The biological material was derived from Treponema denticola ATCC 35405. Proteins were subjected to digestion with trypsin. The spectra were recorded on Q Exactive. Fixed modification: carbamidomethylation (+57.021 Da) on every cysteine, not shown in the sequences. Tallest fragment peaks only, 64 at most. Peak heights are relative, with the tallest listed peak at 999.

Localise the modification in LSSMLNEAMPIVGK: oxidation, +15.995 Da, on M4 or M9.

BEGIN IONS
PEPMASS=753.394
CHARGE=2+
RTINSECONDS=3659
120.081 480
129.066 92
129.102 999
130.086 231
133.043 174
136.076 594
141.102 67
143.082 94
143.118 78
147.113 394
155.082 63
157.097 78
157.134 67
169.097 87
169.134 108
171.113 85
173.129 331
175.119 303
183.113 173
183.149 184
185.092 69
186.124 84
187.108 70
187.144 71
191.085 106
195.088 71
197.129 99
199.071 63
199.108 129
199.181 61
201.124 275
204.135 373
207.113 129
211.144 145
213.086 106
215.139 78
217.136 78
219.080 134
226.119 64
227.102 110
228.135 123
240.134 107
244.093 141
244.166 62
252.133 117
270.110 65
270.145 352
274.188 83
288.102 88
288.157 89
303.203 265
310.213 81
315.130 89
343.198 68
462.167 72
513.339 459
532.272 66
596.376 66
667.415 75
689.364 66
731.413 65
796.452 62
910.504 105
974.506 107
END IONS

The site is M9, and the peptide is written LSSMLNEAM[Oxidation]PIVGK. With the modification on M9 there is a fit to y7 at 731.413 and y9 at 974.506; with it on M4 there is not.

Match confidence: 90%
Assigned peaks:
m/z 129.102: y1-H2O
m/z 130.086: y1-NH3
m/z 147.113: y1
m/z 173.129: a2
m/z 183.113: b2-H2O
m/z 186.124: y2-H2O
m/z 187.108: y2-NH3
m/z 201.124: b2
m/z 204.135: y2
m/z 270.145: b3-H2O
m/z 288.157: b3
m/z 303.203: y3
m/z 310.213: int PIV
m/z 315.130: int NEA
m/z 462.167: int NEAM[Oxidation]
m/z 513.339: y5
m/z 596.376: y6-CH4SO
m/z 667.415: y7-CH4SO
m/z 731.413: y7
m/z 796.452: y8-CH4SO
m/z 910.504: y9-CH4SO
m/z 974.506: y9